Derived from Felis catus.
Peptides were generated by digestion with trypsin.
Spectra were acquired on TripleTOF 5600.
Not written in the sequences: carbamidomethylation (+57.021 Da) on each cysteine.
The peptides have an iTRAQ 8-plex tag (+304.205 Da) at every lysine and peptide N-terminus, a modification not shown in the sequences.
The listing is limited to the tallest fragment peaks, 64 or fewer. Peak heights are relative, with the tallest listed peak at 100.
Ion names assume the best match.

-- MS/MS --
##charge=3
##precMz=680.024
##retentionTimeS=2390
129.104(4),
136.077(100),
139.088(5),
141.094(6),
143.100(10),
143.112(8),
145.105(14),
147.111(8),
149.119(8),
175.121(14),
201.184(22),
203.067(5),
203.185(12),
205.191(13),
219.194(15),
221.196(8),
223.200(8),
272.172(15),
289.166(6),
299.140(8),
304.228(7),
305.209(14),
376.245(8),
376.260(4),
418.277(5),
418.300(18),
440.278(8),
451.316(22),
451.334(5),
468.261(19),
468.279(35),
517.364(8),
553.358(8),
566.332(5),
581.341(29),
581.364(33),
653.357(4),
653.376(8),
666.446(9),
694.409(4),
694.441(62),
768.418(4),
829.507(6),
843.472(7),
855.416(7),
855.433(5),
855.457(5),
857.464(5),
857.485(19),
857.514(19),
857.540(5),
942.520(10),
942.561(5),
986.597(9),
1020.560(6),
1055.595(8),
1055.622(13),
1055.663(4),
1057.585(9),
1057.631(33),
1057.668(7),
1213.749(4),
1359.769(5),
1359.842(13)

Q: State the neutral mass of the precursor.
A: 2037.050 Da, obtained as 3 × (m/z − 1.00728).

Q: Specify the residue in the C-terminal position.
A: K = lysine.

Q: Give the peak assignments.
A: 451.316 is y1 | 653.376 is y3 | 768.418 is y4 | 855.433 is y5 | 468.279 is b1 | 581.364 is b2 | 694.441 is b3 | 857.514 is b4 | 1020.560 is b5 | 440.278 is a1 | 553.358 is a2 | 666.446 is a3 | 829.507 is a4 | 136.077 is Y immonium

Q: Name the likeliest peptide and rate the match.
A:
1) YLLYYYSDSDK | 0.99